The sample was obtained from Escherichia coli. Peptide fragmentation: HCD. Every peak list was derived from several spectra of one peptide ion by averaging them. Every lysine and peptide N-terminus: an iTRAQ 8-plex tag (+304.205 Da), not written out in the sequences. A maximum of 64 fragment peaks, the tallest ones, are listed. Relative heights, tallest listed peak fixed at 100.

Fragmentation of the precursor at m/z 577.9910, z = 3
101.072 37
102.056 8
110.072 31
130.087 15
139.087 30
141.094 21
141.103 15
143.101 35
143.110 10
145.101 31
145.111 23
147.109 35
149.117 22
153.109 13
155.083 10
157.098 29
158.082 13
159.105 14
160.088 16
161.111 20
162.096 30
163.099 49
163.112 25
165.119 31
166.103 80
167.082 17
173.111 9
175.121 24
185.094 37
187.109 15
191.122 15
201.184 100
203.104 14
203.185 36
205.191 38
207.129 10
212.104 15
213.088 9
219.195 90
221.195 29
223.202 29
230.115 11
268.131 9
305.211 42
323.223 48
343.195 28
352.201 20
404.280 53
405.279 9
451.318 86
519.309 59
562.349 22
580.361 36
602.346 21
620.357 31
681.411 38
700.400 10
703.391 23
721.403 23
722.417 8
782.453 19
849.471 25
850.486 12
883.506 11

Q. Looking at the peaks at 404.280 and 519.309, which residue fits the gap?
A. The gap amounts to 115.029; the matching residue is aspartate (D) at residue mass 115.027.

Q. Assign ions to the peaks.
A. y1 +K at 451.32; y2 +E at 580.36; y3 +T at 681.41; y4 +T at 782.45; y5 +T at 883.51; b1 +V at 404.28; b2 +D at 519.31; b3 +T at 620.36; b4 +T at 721.40; b5 +Q at 849.47; y2-H2O at 562.35; b3-H2O at 602.35; b4-H2O at 703.39; imm Q at 101.07; imm E at 102.06; intact tag at 305.21; b1 isotope at 405.28; b4 isotope at 722.42; b5 isotope at 850.49

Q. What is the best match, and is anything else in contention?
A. VDTTQTTTEK [very high]

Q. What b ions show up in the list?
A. b1, b2, b3, b4 and b5.

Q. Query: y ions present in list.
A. y1, y2, y3, y4 and y5.

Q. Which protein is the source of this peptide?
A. PTS system mannose-specific EIID component (manZ, P69805), residues 2 to 11.